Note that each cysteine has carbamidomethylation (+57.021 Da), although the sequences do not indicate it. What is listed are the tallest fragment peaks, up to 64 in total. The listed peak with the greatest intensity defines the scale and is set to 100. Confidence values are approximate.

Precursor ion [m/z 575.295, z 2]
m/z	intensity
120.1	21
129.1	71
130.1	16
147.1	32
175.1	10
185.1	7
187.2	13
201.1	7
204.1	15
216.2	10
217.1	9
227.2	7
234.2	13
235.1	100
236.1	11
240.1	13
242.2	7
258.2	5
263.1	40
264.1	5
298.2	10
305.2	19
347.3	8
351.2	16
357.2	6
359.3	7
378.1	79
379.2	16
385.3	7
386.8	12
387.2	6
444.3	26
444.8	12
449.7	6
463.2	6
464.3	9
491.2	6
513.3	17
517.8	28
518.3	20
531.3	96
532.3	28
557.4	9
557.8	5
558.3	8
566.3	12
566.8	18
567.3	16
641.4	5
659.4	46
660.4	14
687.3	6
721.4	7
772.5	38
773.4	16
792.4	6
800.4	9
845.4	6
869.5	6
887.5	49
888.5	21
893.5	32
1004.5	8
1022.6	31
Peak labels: 147.1 (y1); 234.2 (y2); 305.2 (y3); 531.3 (y5); 659.4 (y6); 772.5 (y7); 386.8 (y7 2+); 887.5 (y8); 444.3 (y8 2+); 517.8 (y9 2+); 263.1 (b2); 378.1 (b3); 491.2 (b4); 845.4 (b7); 129.1 (y1-H2O); 216.2 (y2-H2O); 513.3 (y5-H2O); 641.4 (y6-H2O); 869.5 (y8-H2O); 235.1 (a2); 463.2 (a4); 566.3 (precursor-H2O 2+); 120.1 (F immonium); 379.2 (b3 isotope); 532.3 (y5 isotope); 660.4 (y6 isotope); 773.4 (y7 isotope); 888.5 (y8 isotope)
Candidate: DFDLKPEASK [99%]
Modified residues: none; Calculated mass: 1148.5714 Da; Source protein: DNA helicase (Nmar_0242, A9A310); Location: 179-188; Stretches of unproven order: P6-E7

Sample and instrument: Organism: Nitrosopumilus maritimus SCM1. Digest: trypsin. The mass spectrometer used for acquisition was Orbitrap Fusion. Fragments were measured at unit resolution, so match them within 0.5 m/z.